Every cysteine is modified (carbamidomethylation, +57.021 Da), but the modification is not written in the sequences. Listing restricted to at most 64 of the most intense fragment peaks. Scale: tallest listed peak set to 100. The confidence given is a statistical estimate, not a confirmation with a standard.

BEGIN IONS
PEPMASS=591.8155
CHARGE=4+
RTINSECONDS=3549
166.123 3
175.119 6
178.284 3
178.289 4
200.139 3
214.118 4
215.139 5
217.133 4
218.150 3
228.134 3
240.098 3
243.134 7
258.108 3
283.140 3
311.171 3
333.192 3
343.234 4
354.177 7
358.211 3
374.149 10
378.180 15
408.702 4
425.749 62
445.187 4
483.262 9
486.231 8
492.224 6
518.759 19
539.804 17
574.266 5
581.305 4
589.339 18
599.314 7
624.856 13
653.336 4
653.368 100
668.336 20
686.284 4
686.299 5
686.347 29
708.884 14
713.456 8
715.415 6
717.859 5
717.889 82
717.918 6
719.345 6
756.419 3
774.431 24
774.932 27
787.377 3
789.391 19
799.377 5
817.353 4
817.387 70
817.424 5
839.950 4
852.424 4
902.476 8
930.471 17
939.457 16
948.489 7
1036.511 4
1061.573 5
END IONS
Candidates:
1. ERAEISMLEGAVLDIRYGVSR | confident, 99%
Elemental formula: C101H170N30O33S | Theoretical neutral mass: 2363.2267 Da | Precursor mass error: +2.6 ppm | Share of listed intensity explained: 75% | Bonds covered: 13 of 20 | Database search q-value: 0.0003 | Taxon: Schistosoma japonicum | Observed mass: 2363.233 Da | Residues the ladder does not order: E1-E4, I15-R16, Y17-S20
Marked peaks: y1 at 175.119 | int(EI-CO) at 215.139 | int(GAV) at 228.134 | int(EGA-H2O) at 240.098 | int(EI) at 243.134 | int(EGA) at 258.108 | y7^2 at 425.749 | y8^2 at 483.262 | b4 at 486.231 | y9^2 at 539.804 | y5 at 581.305 | y10^2 at 589.339 | b5 at 599.314 | y11^2 at 624.856 | y12^2 at 653.368 | b6-H2O at 668.336 | b6 at 686.347 | y13-H2O^2 at 708.884 | y13^2 at 717.889 | y14^2 at 774.431 | y14^2+i at 774.932 | a7 at 789.391 | b7-H2O at 799.377 | b7 at 817.387 | y15^2 at 839.950 | a8 at 902.476 | b8 at 930.471 | y8-NH3 at 948.489 | y9-NH3 at 1061.573

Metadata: The origin of the sample is Escherichia coli. Enzyme used for proteolysis: trypsin. Instrument used: Orbitrap Fusion Lumos.